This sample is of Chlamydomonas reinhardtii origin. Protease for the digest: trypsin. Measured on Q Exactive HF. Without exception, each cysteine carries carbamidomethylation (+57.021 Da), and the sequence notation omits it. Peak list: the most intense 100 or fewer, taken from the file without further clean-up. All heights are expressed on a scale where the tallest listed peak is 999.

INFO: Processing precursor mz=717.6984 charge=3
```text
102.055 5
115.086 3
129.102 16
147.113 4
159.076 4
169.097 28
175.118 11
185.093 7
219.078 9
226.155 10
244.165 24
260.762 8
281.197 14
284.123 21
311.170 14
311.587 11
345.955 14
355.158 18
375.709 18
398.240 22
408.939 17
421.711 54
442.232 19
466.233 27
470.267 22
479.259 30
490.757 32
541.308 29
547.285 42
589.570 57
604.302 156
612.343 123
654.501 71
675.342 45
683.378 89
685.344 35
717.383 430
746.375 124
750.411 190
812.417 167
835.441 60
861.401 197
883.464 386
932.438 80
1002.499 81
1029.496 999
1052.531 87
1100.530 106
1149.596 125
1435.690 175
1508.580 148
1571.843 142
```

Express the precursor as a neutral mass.
Using (m/z − 1.00728) × 3, the mass is 2150.073 Da.

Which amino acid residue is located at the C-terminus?
Residue: arginine (R).

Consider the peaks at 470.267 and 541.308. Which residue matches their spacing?
Difference 71.041, in line with alanine (A) (residue mass 71.037).

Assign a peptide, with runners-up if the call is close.
KGAAAAAAAEAPAAPADAAGPSTSR (prob. 0.99)

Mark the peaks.
mz,ion
102.055,E immonium
169.097,b2-NH3
175.118,y1
185.093,PS internal
284.123,PAD internal
311.170,b4-NH3
355.158,APAD internal
442.232,b11^2+
470.267,b6
490.757,b12^2+
541.308,b7
547.285,y5
604.302,y6
612.343,b8
675.342,y7
683.378,b9
746.375,y8
812.417,b10
861.401,y9
883.464,b11
932.438,y10
1029.496,y11
1100.530,y12

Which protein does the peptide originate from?
RING-type domain-containing protein (CHLRE_01g007774v5, A0A2K3E565), residues 410 to 434.

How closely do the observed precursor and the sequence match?
From the calculated m/z, 717.6978, an error of +0.8 ppm follows.

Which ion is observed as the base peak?
Identity of m/z 1029.496: y11 - the last 11 residues (PADAAGPSTSR), charge 1+.